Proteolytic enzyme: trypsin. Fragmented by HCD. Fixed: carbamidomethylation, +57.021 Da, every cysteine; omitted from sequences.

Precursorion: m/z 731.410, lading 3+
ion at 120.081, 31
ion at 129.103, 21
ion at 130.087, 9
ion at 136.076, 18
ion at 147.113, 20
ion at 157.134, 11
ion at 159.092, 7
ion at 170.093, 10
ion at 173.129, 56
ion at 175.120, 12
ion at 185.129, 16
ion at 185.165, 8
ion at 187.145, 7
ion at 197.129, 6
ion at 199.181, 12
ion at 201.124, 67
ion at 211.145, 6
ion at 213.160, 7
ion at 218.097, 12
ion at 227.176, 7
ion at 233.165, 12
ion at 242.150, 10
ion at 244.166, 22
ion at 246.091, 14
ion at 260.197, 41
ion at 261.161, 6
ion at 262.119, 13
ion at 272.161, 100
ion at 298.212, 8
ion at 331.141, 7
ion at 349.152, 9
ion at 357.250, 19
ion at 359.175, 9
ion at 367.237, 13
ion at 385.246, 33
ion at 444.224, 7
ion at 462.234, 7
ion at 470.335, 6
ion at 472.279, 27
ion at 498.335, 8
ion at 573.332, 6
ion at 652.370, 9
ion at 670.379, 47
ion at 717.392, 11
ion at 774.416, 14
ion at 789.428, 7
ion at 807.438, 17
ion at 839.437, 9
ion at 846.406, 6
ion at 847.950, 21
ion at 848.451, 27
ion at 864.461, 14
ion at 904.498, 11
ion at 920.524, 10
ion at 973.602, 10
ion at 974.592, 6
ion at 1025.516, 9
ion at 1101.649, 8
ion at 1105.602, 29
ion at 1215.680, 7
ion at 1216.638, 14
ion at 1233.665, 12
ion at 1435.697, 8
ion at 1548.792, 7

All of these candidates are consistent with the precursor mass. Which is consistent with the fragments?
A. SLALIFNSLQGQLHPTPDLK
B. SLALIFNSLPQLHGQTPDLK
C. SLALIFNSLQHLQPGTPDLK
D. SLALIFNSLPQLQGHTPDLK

SLALIFNSLQGQLHPTPDLK, labeled A. A count of matched b and y ions gives 16 for A, 13 for B, 14 for C and 13 for D.

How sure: confident, 99%
Peaks accounted for:
* 147.113 = y1
* 260.197 = y2
* 472.279 = y4
* 670.379 = y6
* 807.438 = y7
* 920.524 = y8
* 1105.602 = y10
* 1233.665 = y11
* 717.392 = y13++
* 774.416 = y14++
* 847.950 = y15++
* 904.498 = y16++
* 201.124 = b2
* 272.161 = b3
* 385.246 = b4
* 498.335 = b5
* 129.103 = y1-H2O
* 130.087 = y1-NH3
* 652.370 = y6-H2O
* 789.428 = y7-H2O
* 1216.638 = y11-NH3
* 839.437 = y15-NH3++
* 367.237 = b4-H2O
* 173.129 = a2
* 244.166 = a3
* 357.250 = a4
* 470.335 = a5
* 157.134 = internal LA-CO
* 185.129 = internal LA
* 199.181 = internal LI-CO
* 227.176 = internal LI
* 233.165 = internal IF-CO
* 242.150 = internal LQ
* 261.161 = internal IF
* 262.119 = internal FN
* 298.212 = internal LAL
* 331.141 = internal FNS-H2O
* 349.152 = internal FNS
* 462.234 = internal IFNS
* 120.081 = imm. F
* 848.451 = y15++ 13C